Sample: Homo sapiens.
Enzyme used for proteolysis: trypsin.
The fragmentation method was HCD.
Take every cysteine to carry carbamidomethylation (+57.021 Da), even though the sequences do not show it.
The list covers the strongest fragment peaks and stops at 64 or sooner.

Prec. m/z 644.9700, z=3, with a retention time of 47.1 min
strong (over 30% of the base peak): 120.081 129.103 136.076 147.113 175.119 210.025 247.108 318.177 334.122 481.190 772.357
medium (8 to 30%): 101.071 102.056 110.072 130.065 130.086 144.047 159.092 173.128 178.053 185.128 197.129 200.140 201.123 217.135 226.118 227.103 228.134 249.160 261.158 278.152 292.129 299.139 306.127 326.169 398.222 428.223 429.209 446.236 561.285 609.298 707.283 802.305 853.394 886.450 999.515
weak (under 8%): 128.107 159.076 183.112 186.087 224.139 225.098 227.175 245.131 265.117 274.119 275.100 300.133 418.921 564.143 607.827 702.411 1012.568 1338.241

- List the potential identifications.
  {"M[Oxidation]WFPEVQNIYYQGNK": "high"}

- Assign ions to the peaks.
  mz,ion
147.113,y1
261.158,y2
318.177,y3
446.236,y4
609.298,y5
772.357,y6
334.122,b2
481.190,b3
707.283,b5
129.103,y1-H2O
130.086,y1-NH3
428.223,y4-H2O
429.209,y4-NH3
306.127,a2
186.087,int QG
200.140,int VQ-CO
227.103,int PE
228.134,int VQ
292.129,int YQ
326.169,int PEV
101.071,Imm-Q
102.056,Imm-E
120.081,Imm-F
136.076,Imm-Y
159.092,Imm-W

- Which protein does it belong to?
  Dynein axonemal heavy chain 7 (DNAH7, Q8WXX0), residues 330 to 344.

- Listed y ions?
  y1, y2, y3, y4, y5 and y6.